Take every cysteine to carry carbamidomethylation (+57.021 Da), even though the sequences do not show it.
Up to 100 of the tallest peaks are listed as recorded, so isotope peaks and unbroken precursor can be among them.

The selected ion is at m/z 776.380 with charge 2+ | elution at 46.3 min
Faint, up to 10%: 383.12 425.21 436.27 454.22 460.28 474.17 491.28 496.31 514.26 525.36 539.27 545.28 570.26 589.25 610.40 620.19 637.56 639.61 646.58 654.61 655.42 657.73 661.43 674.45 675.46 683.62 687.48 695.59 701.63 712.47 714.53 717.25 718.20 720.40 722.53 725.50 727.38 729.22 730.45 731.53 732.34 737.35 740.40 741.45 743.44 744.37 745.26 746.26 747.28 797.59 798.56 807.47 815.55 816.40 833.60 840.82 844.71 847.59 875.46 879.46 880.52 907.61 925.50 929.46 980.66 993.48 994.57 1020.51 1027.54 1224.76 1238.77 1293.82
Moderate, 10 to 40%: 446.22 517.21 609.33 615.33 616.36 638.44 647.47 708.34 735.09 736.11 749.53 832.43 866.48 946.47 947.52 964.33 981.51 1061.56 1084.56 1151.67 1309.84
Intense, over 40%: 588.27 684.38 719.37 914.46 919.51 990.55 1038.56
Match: VGGNYAASLMPGSQ[+0.9840]AK
Posterior probability: 85%
Modified residues: deamidation on Q14; Formula: C66H106N18O23S; Bond coverage: 6 of 15; Observed mass: 1550.745 Da
What each peak is: {"545.28": "b6-NH3", "588.27": "y6", "589.25": "y6 isotope", "615.33": "b7-H2O", "616.36": "b7-NH3", "719.37": "y7", "720.40": "b8", "816.40": "b9-NH3", "832.43": "y8", "833.60": "y8 isotope", "919.51": "y9", "946.47": "b10-H2O", "964.33": "b10", "990.55": "y10", "1061.56": "y11"}

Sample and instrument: Protein digestion was performed with trypsin. Expect fragment mass errors of up to 0.5 m/z.